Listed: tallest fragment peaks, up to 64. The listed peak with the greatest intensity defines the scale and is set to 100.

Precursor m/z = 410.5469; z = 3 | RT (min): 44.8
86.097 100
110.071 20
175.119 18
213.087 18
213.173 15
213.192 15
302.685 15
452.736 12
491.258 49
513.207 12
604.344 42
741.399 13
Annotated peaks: 86.097 [immonium L/I], 110.071 [immonium H], 175.119 [y1], 213.087 [internal-PD], 452.736 [y8²⁺], 491.258 [y5], 513.207 [internal-PDYH], 604.344 [y6], 741.399 [y7]
Suggested sequence: LPDYHLSTAGR - 99%
Modifications: none
Theoretical neutral mass: 1228.6200 Da
Precursor mass error: -0.9 ppm
Intensity explained: 86%
Bonds covered: 5 of 10
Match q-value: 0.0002
Observed mass: 1228.619 Da

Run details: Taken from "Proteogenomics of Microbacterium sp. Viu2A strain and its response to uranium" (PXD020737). Species sampled: Microbacterium sp. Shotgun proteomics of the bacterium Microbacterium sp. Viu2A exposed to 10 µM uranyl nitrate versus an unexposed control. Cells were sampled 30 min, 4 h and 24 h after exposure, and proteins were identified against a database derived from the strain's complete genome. The sample: strain: Viu2A. The peptides result from digestion with trypsin. Spectra from Q Exactive HF.